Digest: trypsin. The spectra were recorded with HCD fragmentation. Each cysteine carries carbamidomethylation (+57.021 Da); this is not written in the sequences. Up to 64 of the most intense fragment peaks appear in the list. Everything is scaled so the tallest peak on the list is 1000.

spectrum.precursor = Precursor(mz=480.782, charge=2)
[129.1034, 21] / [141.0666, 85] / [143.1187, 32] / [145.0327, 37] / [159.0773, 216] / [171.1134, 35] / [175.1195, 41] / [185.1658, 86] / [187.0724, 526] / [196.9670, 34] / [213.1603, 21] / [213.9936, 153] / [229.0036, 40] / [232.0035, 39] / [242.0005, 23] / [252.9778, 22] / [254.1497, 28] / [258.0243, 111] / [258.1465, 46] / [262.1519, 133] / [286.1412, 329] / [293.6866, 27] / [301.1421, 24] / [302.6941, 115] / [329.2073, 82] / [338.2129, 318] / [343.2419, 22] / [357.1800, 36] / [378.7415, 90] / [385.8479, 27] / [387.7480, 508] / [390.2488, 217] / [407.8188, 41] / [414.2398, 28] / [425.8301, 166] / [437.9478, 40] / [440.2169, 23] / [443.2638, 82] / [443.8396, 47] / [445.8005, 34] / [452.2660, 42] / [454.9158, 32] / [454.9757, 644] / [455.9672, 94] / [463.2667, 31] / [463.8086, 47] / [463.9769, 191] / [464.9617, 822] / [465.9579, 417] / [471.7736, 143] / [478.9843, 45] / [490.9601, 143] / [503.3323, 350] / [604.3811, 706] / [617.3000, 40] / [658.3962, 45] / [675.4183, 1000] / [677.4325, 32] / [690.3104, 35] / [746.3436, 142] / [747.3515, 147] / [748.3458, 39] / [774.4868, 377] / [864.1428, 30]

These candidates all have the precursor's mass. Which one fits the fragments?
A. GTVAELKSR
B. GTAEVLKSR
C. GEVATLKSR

Pick C, GEVATLKSR. Matched b and y ions stand at 7 for A, 6 for B and 14 for C.

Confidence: secure
Fragment assignments:
675.4183,y(6)
604.3811,y(5)
187.0724,b(2)
387.7480,y(7)^2
774.4868,y(7)
503.3323,y(4)
286.1412,b(3)
338.2129,y(6)^2
390.2488,y(3)
159.0773,a(2)
471.7736,parent-H2O^2
262.1519,y(2)
302.6941,y(5)^2
378.7415,y(7)-H2O^2
329.2073,y(6)-H2O^2
443.2638,y(8)-H2O^2
258.1465,a(3)
658.3962,y(6)-NH3
452.2660,y(8)^2
175.1195,y(1)
357.1800,b(4)
171.1134,VA internal
143.1187,VA-CO internal
293.6866,y(5)-H2O^2
440.2169,b(5)-H2O